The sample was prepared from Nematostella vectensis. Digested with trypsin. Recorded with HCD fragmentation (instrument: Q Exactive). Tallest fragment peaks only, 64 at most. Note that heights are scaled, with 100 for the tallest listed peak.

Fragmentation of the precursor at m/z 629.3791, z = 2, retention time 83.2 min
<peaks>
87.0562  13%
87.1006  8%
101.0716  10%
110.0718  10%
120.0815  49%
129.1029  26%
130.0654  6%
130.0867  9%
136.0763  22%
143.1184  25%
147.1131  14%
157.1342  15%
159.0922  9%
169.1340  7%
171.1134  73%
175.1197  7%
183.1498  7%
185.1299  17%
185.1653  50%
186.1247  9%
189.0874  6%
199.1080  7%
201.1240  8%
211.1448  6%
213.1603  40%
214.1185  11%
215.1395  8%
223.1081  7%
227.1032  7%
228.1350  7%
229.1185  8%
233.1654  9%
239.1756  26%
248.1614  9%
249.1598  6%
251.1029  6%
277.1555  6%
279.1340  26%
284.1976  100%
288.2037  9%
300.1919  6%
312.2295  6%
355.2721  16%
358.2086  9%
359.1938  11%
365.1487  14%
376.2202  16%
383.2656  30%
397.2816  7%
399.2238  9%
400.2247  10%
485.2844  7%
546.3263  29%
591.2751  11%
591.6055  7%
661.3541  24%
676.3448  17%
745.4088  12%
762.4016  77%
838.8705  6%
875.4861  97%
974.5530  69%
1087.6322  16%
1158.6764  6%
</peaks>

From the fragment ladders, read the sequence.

A neutral mass of 1256.744 Da follows from the precursor at m/z 629.3791 with charge 2+.

y ions: C-terminus first, starting mass water plus a proton (19.018):
y1 147.1131: +128.0953 = K
y2 248.1614: +101.0483 = T
y3 376.2202: +128.0588 = Q
y5 546.3263: +170.1061 = a gap consistent with A + V, or G + L/I
y6 661.3541: +115.0278 = D
y7 762.4016: +101.0475 = T
y8 875.4861: +113.0845 = L/I
y9 974.5530: +99.0669 = V
y10 1087.6322: +113.0792 = L/I
y11 1158.6764: +71.0442 = A
Delta mass, final y ion to intact peptide (MH+): 99.07 = V

b-ion series, N-terminus onward, starting at 1.007 (a proton):
b2 171.1134: +170.1061 = a gap consistent with A + V, or G + L/I
b3 284.1976: +113.0842 = L/I
b4 383.2656: +99.0680 = V

Putting the steps together: VALVLTD<gap 170.1061>QTK. This is not a full sequence. Read L as L or I.

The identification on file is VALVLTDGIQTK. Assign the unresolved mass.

GI weighs 170.106, for the gap of 170.1061.
The peptide's calculated mass is 1256.734 Da.

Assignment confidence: 0.99
Annotation: 101.07 [immonium Q], 129.10 [y1-H2O], 130.09 [y1-NH3], 143.12 [a2], 147.11 [y1], 157.13 [internal AL-CO], 171.11 [b2], 185.13 [internal AL], 185.17 [internal LV-CO], 213.16 [internal LV], 215.14 [internal LT], 248.16 [y2], 284.20 [b3], 355.27 [a4], 358.21 [y3-H2O], 359.19 [y3-NH3], 376.22 [y3], 383.27 [b4], 397.28 [internal ALVL], 546.33 [y5], 661.35 [y6], 762.40 [y7], 875.49 [y8], 974.55 [y9], 1087.63 [y10], 1158.68 [y11]